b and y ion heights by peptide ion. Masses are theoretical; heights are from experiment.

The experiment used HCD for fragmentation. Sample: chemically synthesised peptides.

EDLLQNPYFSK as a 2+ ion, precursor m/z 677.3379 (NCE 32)
147.113 10 y1
234.145 34 y2
245.077 90 b2
321.168 3 y5^2+
358.161 54 b3
381.213 39 y3
471.245 6 b4
498.761 1 y8^2+
544.277 11 y4
599.304 3 b5
641.329 100 y5
713.346 2 b6
755.372 60 y6
883.431 46 y7
996.515 32 y8
1109.599 6 y9
1224.626 1 y10

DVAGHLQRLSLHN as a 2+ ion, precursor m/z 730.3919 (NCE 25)
133.061 2 y1
215.103 4 b2
270.120 38 y2
383.204 9 y3
470.236 8 y4
480.220 10 b5
539.294 7 b10^2+
559.315 13 y9^2+
583.320 5 y5
587.826 20 y10^2+
593.304 7 b6
595.836 8 b11^2+
623.344 29 y11^2+
664.365 100 b12^2+
672.878 31 y12^2+
739.421 6 y6
867.480 9 y7
877.464 4 b8
980.564 9 y8
990.548 5 b9
1077.580 7 b10
1190.664 30 b11

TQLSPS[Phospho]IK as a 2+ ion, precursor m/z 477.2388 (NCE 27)
147.113 11 y1
230.114 100 b2
260.197 8 y2
306.144 2 y5^2+
343.198 10 b3
426.715 2 y7^2+
427.195 3 y3
430.230 4 b4
524.248 13 y4
611.280 22 y5
724.364 49 y6